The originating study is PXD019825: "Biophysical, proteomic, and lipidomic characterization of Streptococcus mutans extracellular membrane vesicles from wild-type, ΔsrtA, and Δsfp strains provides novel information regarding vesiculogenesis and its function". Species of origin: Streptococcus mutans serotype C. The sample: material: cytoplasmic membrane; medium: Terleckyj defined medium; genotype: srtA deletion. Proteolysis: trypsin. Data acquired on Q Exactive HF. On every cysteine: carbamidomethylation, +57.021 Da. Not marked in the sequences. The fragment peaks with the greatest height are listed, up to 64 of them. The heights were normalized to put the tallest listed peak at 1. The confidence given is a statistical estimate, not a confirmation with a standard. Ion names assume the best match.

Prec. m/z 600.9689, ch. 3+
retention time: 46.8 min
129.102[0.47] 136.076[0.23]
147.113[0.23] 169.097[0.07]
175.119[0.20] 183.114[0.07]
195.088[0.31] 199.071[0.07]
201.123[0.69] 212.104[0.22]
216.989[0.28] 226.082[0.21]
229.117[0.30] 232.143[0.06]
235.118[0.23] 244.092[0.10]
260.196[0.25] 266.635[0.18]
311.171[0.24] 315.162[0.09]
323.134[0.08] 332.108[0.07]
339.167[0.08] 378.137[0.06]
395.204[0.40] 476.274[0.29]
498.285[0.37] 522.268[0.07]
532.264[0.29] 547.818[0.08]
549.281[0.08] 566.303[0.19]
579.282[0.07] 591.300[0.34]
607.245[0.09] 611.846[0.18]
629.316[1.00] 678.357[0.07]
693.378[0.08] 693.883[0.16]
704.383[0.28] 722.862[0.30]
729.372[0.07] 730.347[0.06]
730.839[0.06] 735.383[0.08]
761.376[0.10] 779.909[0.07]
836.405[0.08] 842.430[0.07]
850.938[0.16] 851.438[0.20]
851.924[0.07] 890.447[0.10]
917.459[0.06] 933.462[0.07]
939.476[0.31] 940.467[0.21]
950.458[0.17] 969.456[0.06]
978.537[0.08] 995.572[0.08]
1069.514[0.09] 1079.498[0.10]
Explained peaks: y1+ +K 147.11; y2+ +L 260.20; y4+ +SQ(deam) 476.27; y5+ +D 591.30; y6+ +I 704.38; y8+ +GE 890.45; y13++ 722.86; b2+ +EN 244.09; y1-H2O+ 129.10; b2-H2O+ 226.08; b3-H2O+ 339.17; b5-H2O+ 566.30; int. DSQ(deam) 332.11
Rank 1: ENIARPTEGEIDSQ(deam)LK
ID confidence: 95%
Bond coverage: 8 of 15; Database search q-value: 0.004; Precursor neutral mass: 1799.885 Da; Order not fixed by the main ion series: E1-N2, A4-E8, G9-E10, S13-Q14